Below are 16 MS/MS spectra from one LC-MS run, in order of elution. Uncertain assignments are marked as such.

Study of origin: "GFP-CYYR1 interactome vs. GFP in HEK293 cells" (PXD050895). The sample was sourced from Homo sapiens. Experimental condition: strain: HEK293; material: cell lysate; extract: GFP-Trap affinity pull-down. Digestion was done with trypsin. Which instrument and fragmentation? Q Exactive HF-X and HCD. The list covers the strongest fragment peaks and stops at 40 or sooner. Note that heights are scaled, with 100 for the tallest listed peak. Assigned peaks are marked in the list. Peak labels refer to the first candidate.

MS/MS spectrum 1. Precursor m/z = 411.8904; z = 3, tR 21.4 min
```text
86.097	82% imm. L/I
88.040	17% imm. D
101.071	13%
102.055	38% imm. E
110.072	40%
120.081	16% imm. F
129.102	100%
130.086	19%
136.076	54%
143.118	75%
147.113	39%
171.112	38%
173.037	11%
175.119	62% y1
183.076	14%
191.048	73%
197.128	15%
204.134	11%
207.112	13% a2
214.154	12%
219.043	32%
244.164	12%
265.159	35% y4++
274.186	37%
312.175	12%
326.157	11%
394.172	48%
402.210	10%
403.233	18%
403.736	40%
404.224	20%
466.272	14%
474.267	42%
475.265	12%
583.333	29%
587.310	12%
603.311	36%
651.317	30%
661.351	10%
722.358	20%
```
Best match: SFLNKDPKER
Chance of being right: 60%
Neutral mass: 1232.649 Da

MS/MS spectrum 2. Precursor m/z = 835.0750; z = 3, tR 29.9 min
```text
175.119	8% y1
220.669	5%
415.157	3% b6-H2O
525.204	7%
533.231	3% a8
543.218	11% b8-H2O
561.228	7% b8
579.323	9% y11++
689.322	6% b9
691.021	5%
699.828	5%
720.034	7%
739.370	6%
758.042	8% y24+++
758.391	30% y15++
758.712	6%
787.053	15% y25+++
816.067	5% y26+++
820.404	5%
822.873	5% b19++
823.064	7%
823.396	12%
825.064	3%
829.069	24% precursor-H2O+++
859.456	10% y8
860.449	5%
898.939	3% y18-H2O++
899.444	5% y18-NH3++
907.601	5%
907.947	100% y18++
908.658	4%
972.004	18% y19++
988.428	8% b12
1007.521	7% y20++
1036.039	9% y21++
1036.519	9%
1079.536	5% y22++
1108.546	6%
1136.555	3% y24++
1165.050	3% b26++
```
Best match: GSSGGSGAKPSDAASEAARPATSTLNR
Chance of being right: 90%
Protein: Eukaryotic translation initiation factor 4 gamma 1 (EIF4G1, Q04637)
Position in protein: 1096-1122
Neutral mass: 2502.203 Da
Order not shown by the fragments: P10-D12, A13-E16, A17-R19, P20-N26

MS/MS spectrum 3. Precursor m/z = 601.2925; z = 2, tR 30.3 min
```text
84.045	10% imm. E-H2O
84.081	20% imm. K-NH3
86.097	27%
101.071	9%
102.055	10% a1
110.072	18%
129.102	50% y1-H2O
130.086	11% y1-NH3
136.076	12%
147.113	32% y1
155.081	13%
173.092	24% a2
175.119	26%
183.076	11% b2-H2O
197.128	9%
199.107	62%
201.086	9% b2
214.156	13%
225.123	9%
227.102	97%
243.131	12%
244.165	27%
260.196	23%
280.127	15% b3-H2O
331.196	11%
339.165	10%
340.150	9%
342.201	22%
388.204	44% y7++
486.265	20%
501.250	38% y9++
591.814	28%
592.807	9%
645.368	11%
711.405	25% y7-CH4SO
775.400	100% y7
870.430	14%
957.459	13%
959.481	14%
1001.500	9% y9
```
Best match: EAPEPGM(+15.99)EVVK
Chance of being right: 90%
Protein: Phosphoribosylformylglycinamidine synthase (PFAS, O15067)
Position in protein: 441-451
Neutral mass: 1200.570 Da
Order not shown by the fragments: E1-A2, P3-E4, P5-V10

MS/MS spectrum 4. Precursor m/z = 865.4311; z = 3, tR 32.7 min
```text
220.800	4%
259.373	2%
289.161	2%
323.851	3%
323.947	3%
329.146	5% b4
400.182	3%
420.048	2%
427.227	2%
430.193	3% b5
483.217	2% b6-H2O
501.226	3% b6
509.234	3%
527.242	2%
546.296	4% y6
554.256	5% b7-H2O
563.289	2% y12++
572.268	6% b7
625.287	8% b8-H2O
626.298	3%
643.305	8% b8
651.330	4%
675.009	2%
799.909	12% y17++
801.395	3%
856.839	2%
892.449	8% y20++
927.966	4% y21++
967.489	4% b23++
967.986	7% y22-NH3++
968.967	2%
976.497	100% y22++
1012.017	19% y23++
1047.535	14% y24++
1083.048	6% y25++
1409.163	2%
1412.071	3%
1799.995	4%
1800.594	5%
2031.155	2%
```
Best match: GGVDTAAAPAGGAPPAHAPGPGRDAASAAR
Chance of being right: 90%
Protein: EKC/KEOPS complex subunit LAGE3 (LAGE3, Q14657)
Position in protein: 25-54
Neutral mass: 2593.271 Da
Order not shown by the fragments: G1-D4, G11-A13, P14-A18, P19-R23, A25-R30

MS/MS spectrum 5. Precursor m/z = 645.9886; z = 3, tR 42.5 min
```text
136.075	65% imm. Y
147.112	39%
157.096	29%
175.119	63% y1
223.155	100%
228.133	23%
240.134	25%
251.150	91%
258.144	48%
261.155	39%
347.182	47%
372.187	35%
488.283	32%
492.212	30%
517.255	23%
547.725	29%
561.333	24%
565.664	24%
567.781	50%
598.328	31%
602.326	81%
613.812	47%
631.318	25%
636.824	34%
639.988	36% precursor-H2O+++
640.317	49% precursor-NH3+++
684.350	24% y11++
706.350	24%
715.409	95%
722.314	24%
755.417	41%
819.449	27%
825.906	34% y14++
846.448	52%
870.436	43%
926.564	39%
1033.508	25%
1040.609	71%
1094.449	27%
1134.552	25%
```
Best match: (+42.01)-SRGPEEVNRLTESTYR
Chance of being right: 60%
Neutral mass: 1934.944 Da

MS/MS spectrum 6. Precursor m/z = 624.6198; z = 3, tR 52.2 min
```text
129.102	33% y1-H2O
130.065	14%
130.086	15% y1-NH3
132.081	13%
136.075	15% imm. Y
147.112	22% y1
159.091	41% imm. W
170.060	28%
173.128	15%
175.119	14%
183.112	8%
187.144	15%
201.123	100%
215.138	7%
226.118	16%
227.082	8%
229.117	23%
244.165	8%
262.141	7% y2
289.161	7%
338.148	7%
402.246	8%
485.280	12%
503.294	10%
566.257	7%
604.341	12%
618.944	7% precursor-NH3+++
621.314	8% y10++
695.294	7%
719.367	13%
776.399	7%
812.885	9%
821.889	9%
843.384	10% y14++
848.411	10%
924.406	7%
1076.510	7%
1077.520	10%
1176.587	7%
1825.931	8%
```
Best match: WGEEEAELNKNFYDK
Chance of being right: 90%
Protein: Cysteine--tRNA ligase, cytoplasmic (CARS1, P49589)
Position in protein: 483-497
Neutral mass: 1870.838 Da
Order not shown by the fragments: G2-E5, A6-Y13

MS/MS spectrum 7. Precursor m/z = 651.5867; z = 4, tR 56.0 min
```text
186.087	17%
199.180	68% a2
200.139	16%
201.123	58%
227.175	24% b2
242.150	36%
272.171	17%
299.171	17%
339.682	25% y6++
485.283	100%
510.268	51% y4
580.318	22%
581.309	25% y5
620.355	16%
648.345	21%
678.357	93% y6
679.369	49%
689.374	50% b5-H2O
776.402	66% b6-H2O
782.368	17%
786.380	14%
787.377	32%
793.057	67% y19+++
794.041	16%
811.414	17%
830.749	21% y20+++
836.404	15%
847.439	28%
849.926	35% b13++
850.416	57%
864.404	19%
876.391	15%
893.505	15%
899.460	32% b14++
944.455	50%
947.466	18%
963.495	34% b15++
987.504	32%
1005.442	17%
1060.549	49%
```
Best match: LLFFWSDRRNPHEVQPAYATR
Chance of being right: 90%
Protein: Egl nine homolog 1 (EGLN1, Q9GZT9)
Position in protein: 363-383
Neutral mass: 2602.318 Da
Order not shown by the fragments: F3-E13, Y18-R21

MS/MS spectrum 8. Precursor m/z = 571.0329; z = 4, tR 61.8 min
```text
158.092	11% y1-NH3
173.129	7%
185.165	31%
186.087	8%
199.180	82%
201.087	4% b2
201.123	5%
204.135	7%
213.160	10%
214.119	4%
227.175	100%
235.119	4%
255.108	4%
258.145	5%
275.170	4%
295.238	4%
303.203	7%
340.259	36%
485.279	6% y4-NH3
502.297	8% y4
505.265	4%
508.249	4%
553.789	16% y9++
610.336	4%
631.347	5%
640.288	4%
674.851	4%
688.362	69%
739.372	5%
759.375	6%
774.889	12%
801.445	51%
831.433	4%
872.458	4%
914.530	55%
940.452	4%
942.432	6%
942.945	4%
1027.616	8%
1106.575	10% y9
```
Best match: EAGNINQSLM(+15.99)TLRTCMDVLR
Chance of being right: 55%
Neutral mass: 2280.102 Da
Likely co-fragmented peptide: ILLLGEAQVGK (2+, m/z 570.85): y2 204.135, b2 227.175, y3 303.203, b3 340.259, y7 688.362, y8 801.445, y9 914.530, y10 1027.616

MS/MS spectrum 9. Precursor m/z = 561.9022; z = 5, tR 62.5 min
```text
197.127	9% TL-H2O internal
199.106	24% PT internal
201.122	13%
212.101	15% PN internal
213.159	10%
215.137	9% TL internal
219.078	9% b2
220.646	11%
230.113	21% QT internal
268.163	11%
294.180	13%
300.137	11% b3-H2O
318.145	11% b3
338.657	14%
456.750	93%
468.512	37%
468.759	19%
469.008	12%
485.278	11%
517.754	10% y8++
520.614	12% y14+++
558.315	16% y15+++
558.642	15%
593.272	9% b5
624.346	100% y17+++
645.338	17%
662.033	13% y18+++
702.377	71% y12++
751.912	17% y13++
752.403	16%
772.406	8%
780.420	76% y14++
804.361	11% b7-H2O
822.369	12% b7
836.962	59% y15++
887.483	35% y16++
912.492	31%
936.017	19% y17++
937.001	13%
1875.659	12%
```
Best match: MSVFQTQLPTLGVGALKPREEPNHR
Chance of being right: 90%
Protein: Protein transport protein Sec24A (SEC24A, O95486)
Position in protein: 634-658
Neutral mass: 2804.475 Da
Order not shown by the fragments: M1-S2, F4-Q5, T6-Q7, G14-K17, P18-R25

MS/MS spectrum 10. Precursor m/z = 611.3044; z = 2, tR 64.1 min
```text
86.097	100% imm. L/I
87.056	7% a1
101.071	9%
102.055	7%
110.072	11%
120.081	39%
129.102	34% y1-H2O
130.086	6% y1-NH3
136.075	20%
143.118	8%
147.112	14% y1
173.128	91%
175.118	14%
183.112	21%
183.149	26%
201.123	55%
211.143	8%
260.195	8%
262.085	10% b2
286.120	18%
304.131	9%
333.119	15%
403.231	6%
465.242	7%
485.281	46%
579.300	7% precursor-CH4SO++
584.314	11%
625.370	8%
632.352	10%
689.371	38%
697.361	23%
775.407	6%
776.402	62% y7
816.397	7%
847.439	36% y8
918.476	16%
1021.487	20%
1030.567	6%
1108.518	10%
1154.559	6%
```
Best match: NM(+15.99)LATPIM(+15.99)NGK
Chance of being right: 60%
Neutral mass: 1220.594 Da

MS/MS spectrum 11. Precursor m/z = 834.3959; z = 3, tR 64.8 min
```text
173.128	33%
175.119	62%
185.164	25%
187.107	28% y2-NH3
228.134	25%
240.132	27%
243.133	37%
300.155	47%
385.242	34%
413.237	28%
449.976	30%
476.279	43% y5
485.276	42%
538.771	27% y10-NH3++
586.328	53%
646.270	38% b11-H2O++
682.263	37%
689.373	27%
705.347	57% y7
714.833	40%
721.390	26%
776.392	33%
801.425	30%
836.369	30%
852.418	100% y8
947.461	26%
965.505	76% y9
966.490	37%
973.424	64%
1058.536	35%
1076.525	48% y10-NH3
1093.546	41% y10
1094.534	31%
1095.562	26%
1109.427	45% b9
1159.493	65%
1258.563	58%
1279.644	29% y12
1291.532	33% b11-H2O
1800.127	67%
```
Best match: EMEHYFSQGLSVQLFNDGSKGK
Chance of being right: 90%
Protein: Phosphoacetylglucosamine mutase (PGM3, O95394)
Position in protein: 223-244
Neutral mass: 2500.166 Da
Order not shown by the fragments: E1-G9, S11-V12, N16-D17, G18-K22

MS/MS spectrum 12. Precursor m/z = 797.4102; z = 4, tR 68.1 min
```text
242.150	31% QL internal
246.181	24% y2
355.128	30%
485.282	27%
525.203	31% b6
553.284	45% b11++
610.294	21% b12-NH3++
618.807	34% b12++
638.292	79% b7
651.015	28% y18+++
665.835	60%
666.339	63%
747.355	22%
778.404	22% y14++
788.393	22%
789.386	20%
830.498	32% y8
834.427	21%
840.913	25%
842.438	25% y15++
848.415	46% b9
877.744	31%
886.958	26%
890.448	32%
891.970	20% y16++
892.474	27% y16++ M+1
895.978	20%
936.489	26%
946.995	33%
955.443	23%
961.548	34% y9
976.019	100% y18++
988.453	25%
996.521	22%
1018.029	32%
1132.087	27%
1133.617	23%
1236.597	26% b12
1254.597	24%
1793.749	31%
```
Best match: DGGTGHIPLKEMPAVQLDTQHMGTDVVIVK
Chance of being right: 90%
Protein: SPRY domain-containing protein 7 (SPRYD7, Q5W111)
Position in protein: 14-43
Neutral mass: 3185.612 Da
Order not shown by the fragments: D1-H6, P8-L9, K10-E11, P13-A14, L17-H21, G23-I28, V29-K30

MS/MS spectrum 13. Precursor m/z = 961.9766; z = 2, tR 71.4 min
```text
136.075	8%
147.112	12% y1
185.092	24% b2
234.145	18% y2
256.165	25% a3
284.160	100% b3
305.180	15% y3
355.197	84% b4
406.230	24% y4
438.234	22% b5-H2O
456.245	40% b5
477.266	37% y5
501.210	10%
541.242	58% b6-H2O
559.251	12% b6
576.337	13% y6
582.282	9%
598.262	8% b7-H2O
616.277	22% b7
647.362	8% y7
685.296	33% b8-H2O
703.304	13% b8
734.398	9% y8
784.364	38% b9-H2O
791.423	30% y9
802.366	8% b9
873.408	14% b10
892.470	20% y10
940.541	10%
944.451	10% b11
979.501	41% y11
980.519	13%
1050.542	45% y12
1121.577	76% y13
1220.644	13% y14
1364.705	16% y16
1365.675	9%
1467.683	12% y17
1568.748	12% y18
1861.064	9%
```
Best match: (+42.01)-AAVATCGSVAASTGSAVATASK
Chance of being right: 99%
Protein: Elongator complex protein 4 (ELP4, Q96EB1)
Position in protein: 2-23
Neutral mass: 1921.939 Da
Order not shown by the fragments: A1-A2

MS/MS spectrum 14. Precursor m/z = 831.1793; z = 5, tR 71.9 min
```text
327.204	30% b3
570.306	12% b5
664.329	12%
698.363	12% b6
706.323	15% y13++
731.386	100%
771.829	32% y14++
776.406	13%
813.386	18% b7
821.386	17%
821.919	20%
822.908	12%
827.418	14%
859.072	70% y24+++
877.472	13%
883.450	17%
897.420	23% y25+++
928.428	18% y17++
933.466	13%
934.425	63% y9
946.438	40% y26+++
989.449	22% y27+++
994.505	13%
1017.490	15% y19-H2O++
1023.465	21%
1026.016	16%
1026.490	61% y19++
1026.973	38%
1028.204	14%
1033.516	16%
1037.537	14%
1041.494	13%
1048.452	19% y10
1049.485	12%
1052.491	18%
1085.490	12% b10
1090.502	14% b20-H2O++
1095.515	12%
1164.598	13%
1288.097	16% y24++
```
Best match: NVLGWQDANSTEFDPTTSHPVVVDMPEHNPGQMGGTMR
Chance of being right: 90%
Protein: CTP synthase 1 (CTPS1, P17812)
Position in protein: 412-449
Neutral mass: 4150.860 Da
Order not shown by the fragments: N1-L3, G4-W5, A8-S10, P15-H19, P20-V21, V22-D24, P26-H28, P30-R38

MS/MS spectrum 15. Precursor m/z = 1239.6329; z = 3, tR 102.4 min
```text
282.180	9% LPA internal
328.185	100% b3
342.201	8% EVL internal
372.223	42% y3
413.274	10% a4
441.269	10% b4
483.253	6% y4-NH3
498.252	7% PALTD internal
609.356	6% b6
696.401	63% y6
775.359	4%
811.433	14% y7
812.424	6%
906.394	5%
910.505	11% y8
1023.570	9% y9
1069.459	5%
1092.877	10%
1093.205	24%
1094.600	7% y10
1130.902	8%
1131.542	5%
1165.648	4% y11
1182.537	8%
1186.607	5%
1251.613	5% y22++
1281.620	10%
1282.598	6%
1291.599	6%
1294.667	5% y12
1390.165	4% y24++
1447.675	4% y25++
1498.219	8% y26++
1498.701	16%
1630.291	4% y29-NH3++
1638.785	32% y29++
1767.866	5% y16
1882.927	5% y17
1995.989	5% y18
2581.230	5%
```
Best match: VEVLPALTDNYMYLVIDDETKEAAIVDPVQPQK
Chance of being right: 90%
Protein: Hydroxyacylglutathione hydrolase, mitochondrial (HAGH, Q16775)
Position in protein: 51-83
Neutral mass: 3715.877 Da
Order not shown by the fragments: V1-V3, P5-A6, N10-Y11, M12-V15, D18-K21, P28-Q30, P31-K33

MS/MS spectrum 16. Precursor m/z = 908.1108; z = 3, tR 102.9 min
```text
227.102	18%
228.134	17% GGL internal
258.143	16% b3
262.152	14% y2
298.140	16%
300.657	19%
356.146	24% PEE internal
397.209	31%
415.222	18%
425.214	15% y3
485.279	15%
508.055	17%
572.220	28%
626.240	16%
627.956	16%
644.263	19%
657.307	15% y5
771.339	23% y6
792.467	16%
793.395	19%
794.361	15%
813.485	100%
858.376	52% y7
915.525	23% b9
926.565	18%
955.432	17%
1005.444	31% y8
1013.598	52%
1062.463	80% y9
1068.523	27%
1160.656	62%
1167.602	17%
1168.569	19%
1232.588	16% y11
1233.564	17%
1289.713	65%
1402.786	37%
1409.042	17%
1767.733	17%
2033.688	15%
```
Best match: SLGLFGLQVPEEYGGLGFSNTMYSR
Chance of being right: 90%
Protein: Complex I assembly factor ACAD9, mitochondrial (ACAD9, Q9H845)
Position in protein: 103-127
Neutral mass: 2721.311 Da
Order not shown by the fragments: S1-G3, L4-V9, P10-G14, G15-L16, T21-M22, S24-R25
Likely co-fragmented peptide: LDSVIEFSIPDSLLIR (2+, m/z 909.00): y7 813.485, y8 926.565, y9 1013.598, y11 1289.713, y12 1402.786